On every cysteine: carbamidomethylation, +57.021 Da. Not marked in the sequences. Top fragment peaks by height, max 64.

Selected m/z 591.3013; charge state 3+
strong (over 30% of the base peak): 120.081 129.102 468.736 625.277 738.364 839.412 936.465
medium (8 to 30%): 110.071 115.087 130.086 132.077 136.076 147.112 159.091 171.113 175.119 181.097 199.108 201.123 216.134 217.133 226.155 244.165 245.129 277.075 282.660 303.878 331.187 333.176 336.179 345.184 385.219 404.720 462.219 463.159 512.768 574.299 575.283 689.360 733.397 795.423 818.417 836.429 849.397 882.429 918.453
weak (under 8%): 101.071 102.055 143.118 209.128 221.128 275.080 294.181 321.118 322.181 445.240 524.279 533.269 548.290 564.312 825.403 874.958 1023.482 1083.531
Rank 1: SKQTFPFPTIYEGEK (confidence 99%)
PTMs: none | Elemental formula: C83H122N18O25 | Error: -0.4 ppm | Matched intensity: 64% | Protein: Small membrane A-kinase anchor protein (C2orf88, Q9BSF0) | Species: Homo sapiens | Order not shown by the fragments: S1-K2, Q3-T4, F5-P6, G13-E14
Assignments: 147.112 -> y1 +K; 333.176 -> y3 +GE; 462.219 -> y4 +E; 625.277 -> y5 +Y; 738.364 -> y6 +I; 839.412 -> y7 +T; 936.465 -> y8 +P; 468.736 -> y8^2; 1083.531 -> y9 +F; 216.134 -> b2 +SK; 445.240 -> b4 +QT; 689.360 -> b6 +FP; 345.184 -> b6^2; 836.429 -> b7 +F; 129.102 -> y1-H2O; 130.086 -> y1-NH3; 918.453 -> y8-H2O; 533.269 -> y9-H2O^2; 199.108 -> b2-NH3; 574.299 -> b5-H2O; 575.283 -> b5-NH3; 336.179 -> b6-H2O^2; 818.417 -> b7-H2O; 217.133 -> internal-FP-CO; 245.129 -> internal-FP; 101.071 -> Q immonium; 102.055 -> E immonium; 120.081 -> F immonium; 136.076 -> Y immonium

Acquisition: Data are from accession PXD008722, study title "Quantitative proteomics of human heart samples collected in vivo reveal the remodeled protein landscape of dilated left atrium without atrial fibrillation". Organism: Homo sapiens. Sample details: material: right atrium biopsy; clinical group: mitral valve regurgitation; fraction: 4. The protease here was trypsin. For these measurements the instrument was Q Exactive and fragmentation was done by HCD.